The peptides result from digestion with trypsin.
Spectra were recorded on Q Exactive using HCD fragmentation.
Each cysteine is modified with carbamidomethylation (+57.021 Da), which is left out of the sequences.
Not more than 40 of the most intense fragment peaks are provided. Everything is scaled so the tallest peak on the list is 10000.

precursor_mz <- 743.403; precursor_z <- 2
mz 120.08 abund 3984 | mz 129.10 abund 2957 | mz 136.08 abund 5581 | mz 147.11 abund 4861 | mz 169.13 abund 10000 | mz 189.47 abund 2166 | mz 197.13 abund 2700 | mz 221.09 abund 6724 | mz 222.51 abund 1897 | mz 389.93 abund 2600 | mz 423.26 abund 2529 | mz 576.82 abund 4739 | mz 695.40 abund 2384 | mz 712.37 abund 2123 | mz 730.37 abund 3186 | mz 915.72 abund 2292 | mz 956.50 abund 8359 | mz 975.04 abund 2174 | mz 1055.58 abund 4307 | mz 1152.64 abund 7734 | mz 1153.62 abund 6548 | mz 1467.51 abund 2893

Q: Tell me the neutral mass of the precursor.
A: Result 1484.791 Da; calc: (m/z − 1.00728) × 2.

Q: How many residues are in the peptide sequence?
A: A total of 13 residues.

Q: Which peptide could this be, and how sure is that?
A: YGLPVDFTAVLYK
Estimated probability: 0.99

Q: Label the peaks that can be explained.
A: 120.08: Imm-F, 129.10: y1-H2O, 136.08: Imm-Y, 147.11: y1, 169.13: int PV-CO, 197.13: int PV, 221.09: b2, 423.26: y3, 576.82: y10²⁺, 956.50: y8, 1055.58: y9, 1152.64: y10